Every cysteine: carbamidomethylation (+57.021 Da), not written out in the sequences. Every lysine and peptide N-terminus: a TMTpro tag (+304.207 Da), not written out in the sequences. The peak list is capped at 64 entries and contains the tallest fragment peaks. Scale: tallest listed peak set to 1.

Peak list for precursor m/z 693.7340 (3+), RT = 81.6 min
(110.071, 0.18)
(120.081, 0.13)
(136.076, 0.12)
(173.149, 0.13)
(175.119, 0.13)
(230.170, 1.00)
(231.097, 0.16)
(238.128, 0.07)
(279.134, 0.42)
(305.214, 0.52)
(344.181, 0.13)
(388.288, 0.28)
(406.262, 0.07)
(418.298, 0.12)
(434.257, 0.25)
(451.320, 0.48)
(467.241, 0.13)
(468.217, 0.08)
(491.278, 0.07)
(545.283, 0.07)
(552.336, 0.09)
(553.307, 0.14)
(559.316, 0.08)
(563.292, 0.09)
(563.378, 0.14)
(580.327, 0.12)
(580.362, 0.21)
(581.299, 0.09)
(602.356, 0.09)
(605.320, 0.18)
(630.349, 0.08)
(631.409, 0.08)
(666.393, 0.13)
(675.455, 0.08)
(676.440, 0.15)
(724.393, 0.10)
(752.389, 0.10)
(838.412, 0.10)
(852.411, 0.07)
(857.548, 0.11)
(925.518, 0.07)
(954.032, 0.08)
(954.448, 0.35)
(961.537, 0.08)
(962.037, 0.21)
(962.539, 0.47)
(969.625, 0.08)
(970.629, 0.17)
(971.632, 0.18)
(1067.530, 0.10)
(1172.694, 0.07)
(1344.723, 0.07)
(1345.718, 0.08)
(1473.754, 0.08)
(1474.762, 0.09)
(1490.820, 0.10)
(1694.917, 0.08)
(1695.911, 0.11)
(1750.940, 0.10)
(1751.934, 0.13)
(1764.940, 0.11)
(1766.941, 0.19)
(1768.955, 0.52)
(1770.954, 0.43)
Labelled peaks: 451.320 (y(1) +K) | 580.362 (y(2) +E) | 563.378 (y(4)^2+ +LK) | 434.257 (b(1) +E) | 491.278 (b(2) +G) | 605.320 (b(3) +N) | 752.389 (b(4) +F) | 954.448 (b(6) +SD) | 1067.530 (b(7) +L) | 406.262 (a(1)) | 724.393 (a(4)) | 120.081 (F immonium) | 305.214 (tag ion)
Plausible peptides:
* EGNFSDLKEK - 99%
Modified residues: only the fixed ones; Mass error: -1.3 ppm; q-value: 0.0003; Precursor neutral mass: 2078.180 Da; Order taken from the database: S5-D6

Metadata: The biological material was derived from Homo sapiens. The digest was prepared with trypsin. MS/MS on Orbitrap Exploris 480, fragmentation by HCD.